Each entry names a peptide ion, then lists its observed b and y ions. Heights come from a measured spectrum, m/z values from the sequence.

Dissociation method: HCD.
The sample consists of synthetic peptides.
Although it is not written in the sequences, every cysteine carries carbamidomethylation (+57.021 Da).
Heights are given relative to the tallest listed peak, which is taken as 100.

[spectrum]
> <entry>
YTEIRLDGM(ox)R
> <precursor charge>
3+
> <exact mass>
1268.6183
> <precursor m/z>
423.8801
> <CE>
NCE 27
* 175.119;3 [y1]
* 265.118;8 [b2]
* 379.176;8 [y3]
* 382.198;4 [y6++]
* 438.740;29 [y7++]
* 503.261;72 [y8++]
* 553.785;100 [y9++]
* 607.287;1 [y5]

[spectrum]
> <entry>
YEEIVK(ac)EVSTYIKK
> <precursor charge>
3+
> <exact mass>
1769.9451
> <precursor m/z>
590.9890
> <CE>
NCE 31
* 147.113;17 [y1]
* 275.208;39 [y2]
* 293.113;76 [b2]
* 326.705;2 [y5++]
* 370.221;8 [y6++]
* 388.292;16 [y3]
* 402.711;7 [b6++]
* 419.755;7 [y7++]
* 422.156;47 [b3]
* 467.232;2 [b7++]
* 484.277;2 [y8++]
* 535.240;24 [b4]
* 551.355;20 [y4]
* 569.329;53 [y9++]
* 618.864;66 [y10++]
* 634.308;19 [b5]
* 652.403;25 [y5]
* 675.406;25 [y11++]
* 739.435;100 [y6]
* 739.927;52 [y12++]
* 804.448;37 [y13++]
* 838.503;57 [y7]
* 933.456;10 [b7]
* 967.546;81 [y8]
* 1137.651;50 [y9]
* 1236.720;24 [y10]
* 1349.804;2 [y11]

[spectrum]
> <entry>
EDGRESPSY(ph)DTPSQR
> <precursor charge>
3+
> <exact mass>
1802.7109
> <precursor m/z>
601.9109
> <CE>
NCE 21
* 175.119;2 [y1]
* 244.135;39 [y4++]
* 245.077;1 [b2]
* 294.659;6 [y5++]
* 390.210;4 [y3]
* 429.683;4 [b8++]
* 473.687;2 [y7++]
* 487.262;100 [y4]
* 551.198;7 [b9++]
* 565.729;27 [y9++]
* 588.310;14 [y5]
* 608.711;18 [b10++]
* 659.235;35 [b11++]
* 674.274;12 [b6]
* 703.337;19 [y6]
* 780.328;9 [y13++]
* 837.841;1 [y14++]
* 946.367;7 [y7]
* 1033.399;2 [y8]
* 1216.415;2 [b10]
* 1317.463;4 [b11]

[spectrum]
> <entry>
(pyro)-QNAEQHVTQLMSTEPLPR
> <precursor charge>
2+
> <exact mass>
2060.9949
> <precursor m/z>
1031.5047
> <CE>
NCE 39
* 175.119;19 [y1]
* 226.082;14 [b2]
* 272.172;25 [y2]
* 297.119;42 [b3]
* 426.162;37 [b4]
* 482.309;91 [y4]
* 554.221;7 [b5]
* 611.351;9 [y5]
* 691.279;62 [b6]
* 712.399;11 [y6]
* 790.348;19 [b7]
* 799.431;17 [y7]
* 930.471;34 [y8]
* 1019.454;12 [b9]
* 1043.555;23 [y9]
* 1171.614;27 [y10]
* 1272.662;100 [y11]
* 1371.730;55 [y12]
* 1508.789;13 [y13]

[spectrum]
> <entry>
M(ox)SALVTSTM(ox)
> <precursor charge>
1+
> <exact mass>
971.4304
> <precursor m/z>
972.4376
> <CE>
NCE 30
* 166.053;14 [y1]
* 235.075;67 [b2]
* 267.101;44 [y2]
* 306.112;96 [b3]
* 354.133;25 [y3]
* 419.196;100 [b4]
* 455.181;37 [y4]
* 518.264;28 [b5]
* 554.249;15 [y5]
* 619.312;15 [b6]